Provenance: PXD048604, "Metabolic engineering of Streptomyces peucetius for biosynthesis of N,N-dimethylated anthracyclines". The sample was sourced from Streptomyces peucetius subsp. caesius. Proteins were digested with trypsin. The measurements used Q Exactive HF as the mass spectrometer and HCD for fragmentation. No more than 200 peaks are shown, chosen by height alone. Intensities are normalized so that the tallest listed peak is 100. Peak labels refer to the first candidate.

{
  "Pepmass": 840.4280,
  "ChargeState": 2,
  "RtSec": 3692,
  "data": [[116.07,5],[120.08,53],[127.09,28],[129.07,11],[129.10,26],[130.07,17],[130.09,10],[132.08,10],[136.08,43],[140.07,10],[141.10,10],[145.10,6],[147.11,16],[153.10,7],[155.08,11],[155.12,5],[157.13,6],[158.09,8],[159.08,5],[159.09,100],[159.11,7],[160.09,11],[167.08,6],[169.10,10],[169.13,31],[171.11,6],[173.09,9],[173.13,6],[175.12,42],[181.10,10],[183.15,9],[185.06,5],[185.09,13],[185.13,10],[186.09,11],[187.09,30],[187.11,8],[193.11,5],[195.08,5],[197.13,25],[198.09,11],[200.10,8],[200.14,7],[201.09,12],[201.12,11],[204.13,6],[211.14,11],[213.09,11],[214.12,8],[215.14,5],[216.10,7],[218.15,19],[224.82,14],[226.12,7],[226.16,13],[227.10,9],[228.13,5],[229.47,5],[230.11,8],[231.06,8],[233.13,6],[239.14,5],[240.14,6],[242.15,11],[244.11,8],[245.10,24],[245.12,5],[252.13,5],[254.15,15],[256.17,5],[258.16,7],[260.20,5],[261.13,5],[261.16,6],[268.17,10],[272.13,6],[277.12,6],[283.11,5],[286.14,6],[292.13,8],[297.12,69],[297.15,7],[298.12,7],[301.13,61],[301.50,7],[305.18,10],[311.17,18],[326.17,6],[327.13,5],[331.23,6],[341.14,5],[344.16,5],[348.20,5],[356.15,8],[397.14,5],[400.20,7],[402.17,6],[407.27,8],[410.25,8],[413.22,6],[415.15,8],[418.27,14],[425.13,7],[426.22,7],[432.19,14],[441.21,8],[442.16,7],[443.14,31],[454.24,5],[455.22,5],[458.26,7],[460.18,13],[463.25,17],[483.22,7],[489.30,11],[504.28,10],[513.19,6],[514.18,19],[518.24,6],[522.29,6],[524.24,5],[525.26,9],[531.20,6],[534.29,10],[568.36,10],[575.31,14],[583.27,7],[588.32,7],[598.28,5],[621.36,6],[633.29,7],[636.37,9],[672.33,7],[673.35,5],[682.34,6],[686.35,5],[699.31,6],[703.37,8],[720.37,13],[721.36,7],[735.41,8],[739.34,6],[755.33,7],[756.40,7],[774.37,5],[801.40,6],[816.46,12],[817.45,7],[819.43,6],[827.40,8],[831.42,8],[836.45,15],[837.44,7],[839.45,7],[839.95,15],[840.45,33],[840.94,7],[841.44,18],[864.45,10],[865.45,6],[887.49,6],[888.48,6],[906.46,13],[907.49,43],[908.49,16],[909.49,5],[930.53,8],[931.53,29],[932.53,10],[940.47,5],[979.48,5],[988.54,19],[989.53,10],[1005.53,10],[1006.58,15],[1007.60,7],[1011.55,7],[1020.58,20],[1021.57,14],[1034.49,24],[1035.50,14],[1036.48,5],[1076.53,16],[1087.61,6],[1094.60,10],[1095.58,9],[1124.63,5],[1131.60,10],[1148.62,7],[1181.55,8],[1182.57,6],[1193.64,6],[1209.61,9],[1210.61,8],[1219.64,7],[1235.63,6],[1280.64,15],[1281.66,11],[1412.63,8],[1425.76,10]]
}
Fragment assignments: 120.08 imm(F) | 129.10 y1-H2O | 130.09 y1-NH3 | 136.08 imm(Y) | 147.11 y1 | 159.09 imm(W) | 160.09 imm(W) isotope | 260.20 y2 | 301.13 b3 | 400.20 b4 | 407.27 y3 | 504.28 y4-NH3 | 525.26 int. PVN(deam)VN | 672.33 int. PVN(deam)VNF | 735.41 y6 | 817.45 y7-NH3 | 831.42 precursor-H2O++ | 931.53 y8 | 932.53 y8 isotope | 1094.60 y9 | 1209.61 y10 | 1210.61 y10 isotope | 1280.64 y11 | 1281.66 y11 isotope
Call: GGWVADYPVN(deam)VNFIK
Assignment confidence: 60%
Competing matches: GGWVADYPVNVN(deam)FIK 30%
The peaks do not settle the modification site.
From protein: ABC transporter substrate-binding protein (OGH68_23870, A0ABY6IDD0)
Species: Streptomyces peucetius
Neutral mass: 1678.841 Da
Probable second peptide in the scan: QTDDAQLAEAFASLAK [z=2] - 218.15 y2 | 230.11 b2 | 331.23 y3 | 418.27 y4 | 489.30 y5 | 636.37 y6 | 907.49 y9 | 1020.58 y10